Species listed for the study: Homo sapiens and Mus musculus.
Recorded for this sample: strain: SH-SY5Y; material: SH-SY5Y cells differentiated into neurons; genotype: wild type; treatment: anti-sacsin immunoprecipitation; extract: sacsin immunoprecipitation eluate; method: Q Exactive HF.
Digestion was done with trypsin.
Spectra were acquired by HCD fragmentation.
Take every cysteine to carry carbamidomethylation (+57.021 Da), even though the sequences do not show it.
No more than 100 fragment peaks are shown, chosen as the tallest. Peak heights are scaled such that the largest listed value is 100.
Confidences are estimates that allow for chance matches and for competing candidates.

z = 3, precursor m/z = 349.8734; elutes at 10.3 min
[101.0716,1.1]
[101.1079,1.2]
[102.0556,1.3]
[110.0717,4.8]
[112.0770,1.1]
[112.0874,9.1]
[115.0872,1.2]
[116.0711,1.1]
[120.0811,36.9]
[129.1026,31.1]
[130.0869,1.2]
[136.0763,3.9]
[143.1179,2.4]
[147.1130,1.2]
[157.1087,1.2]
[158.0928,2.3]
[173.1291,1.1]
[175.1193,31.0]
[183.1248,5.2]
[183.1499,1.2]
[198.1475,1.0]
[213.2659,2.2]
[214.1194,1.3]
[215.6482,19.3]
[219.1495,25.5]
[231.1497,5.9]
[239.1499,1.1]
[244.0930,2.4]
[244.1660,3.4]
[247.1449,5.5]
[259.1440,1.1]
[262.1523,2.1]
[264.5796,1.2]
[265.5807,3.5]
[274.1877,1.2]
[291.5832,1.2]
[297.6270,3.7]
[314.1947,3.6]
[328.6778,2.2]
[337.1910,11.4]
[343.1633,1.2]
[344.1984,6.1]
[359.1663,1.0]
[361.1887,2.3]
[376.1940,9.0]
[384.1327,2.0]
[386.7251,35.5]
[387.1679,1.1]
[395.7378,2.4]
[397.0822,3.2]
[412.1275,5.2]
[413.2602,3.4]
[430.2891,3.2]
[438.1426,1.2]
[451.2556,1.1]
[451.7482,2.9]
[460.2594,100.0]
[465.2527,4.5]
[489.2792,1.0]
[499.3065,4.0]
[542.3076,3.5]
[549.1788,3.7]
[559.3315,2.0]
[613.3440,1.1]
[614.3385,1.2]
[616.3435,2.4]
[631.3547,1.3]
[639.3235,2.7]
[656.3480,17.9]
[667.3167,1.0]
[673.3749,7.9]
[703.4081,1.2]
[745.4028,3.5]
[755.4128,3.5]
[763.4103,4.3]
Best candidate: KFVNEVRR (almost certain)
Mods: none
Formula: C46H78N16O12
Intensity explained: 71%
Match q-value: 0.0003
Fragment annotation: 460.2594 y7^2 | 120.0811 immonium F | 386.7251 y6^2 | 175.1193 y1 | 219.1495 int(FV-28) | 215.6482 y3^2 | 656.3480 y5-17 | 337.1910 y5^2 | 112.0874 immonium R-17 | 673.3749 y5 | 344.1984 precursor-17^3 | 247.1449 int(FV) | 314.1947 y2-17 | 755.4128 y6-17 | 542.3076 y4-17 | 413.2602 y3-17 | 430.2891 y3 | 451.7482 y7-17^2 | 244.0930 int(NE) | 158.0928 y1-17 | 361.1887 int(FVN) | 328.6778 y5-17^2 | 559.3315 y4 | 214.1194 int(VN) | 102.0556 immonium E | 101.1079 a1 | 343.1633 int(VNE) | 157.1087 y1-18 | 451.2556 y7-18^2 | 259.1440 b2-17 | 489.2792 b4